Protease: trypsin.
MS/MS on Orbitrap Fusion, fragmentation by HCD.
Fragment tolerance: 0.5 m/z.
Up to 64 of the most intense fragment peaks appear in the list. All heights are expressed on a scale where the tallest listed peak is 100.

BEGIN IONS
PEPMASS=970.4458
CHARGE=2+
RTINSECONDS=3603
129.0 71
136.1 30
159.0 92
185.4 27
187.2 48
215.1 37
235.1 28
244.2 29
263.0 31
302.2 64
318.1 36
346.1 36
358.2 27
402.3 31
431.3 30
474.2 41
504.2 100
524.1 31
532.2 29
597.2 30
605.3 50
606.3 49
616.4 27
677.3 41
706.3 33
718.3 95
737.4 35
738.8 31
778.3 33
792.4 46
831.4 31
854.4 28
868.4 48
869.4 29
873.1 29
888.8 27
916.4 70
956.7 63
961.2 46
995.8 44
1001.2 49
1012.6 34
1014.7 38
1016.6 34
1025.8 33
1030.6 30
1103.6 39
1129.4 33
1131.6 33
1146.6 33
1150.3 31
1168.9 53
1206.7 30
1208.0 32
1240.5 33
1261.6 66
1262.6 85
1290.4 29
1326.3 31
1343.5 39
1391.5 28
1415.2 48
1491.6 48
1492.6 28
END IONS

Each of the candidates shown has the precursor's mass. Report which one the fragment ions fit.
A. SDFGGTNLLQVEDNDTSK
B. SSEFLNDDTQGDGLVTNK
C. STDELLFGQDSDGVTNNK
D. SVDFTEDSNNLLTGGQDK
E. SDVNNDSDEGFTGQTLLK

D: SVDFTEDSNNLLTGGQDK. Matched b and y ions per candidate: 4 for A, 1 for B, 0 for C, 10 for D and 4 for E.

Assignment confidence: firm, 99%
Marked peaks:
a2: 159.0
b2: 187.2
y2-H2O: 244.2
b3: 302.2
b4-H2O: 431.3
y5: 504.2
b5-H2O: 532.2
y6: 605.3
y7: 718.3
y8: 831.4
precursor-H2O^2: 961.2
y11: 1146.6
y12: 1261.6
y14: 1491.6
y14 isotope: 1492.6